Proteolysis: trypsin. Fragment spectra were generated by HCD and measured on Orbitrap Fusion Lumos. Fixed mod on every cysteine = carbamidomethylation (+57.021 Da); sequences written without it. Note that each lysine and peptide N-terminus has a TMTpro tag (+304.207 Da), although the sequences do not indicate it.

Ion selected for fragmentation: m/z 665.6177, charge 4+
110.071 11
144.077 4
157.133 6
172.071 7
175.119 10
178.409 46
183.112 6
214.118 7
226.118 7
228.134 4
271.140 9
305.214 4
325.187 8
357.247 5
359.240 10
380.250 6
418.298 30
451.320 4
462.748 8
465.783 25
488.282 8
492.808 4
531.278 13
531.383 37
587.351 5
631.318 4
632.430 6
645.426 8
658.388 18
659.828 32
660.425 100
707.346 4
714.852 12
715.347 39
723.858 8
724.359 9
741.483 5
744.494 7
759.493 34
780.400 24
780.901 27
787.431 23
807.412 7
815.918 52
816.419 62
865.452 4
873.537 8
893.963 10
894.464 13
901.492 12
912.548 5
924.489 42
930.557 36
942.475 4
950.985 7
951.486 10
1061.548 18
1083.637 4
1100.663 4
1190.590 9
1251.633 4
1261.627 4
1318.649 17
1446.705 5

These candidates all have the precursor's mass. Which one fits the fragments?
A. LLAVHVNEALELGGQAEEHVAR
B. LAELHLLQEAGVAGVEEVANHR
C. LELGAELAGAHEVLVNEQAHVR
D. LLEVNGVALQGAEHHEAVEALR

The answer is LLEVNGVALQGAEHHEAVEALR, option D.

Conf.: 0.99
Marked peaks: 110.071 imm(H), 144.077 int. NG-CO, 172.071 int. NG, 175.119 y_1, 214.118 int. VN, 228.134 int. GVA, 271.140 int. VNG, 305.214 tag ion, 359.240 y_3, 418.298 b_1, 462.748 y_8^2, 488.282 y_4, 531.278 y_9^2, 531.383 b_2, 587.351 y_5, 631.318 y_11^2, 632.430 a_3, 658.388 y_6, 659.828 y_12^2, 660.425 b_3, 714.852 y_13-H2O^2, 715.347 y_13-NH3^2, 723.858 y_13^2, 724.359 y_13^2 iso1, 741.483 b_4-H2O, 759.493 b_4, 780.400 y_14^2, 780.901 y_14^2 iso1, 787.431 y_7, 807.412 y_15-NH3^2, 815.918 y_15^2, 816.419 y_15^2 iso1, 865.452 y_16^2, 873.537 b_5, 893.963 y_17^2, 894.464 y_17^2 iso1, 912.548 b_6-H2O, 924.489 y_8, 930.557 b_6, 942.475 y_18-NH3^2, 950.985 y_18^2, 951.486 y_18^2 iso1, 1061.548 y_9, 1083.637 b_8-NH3, 1100.663 b_8, 1190.590 y_10, 1261.627 y_11, 1318.649 y_12, 1446.705 y_13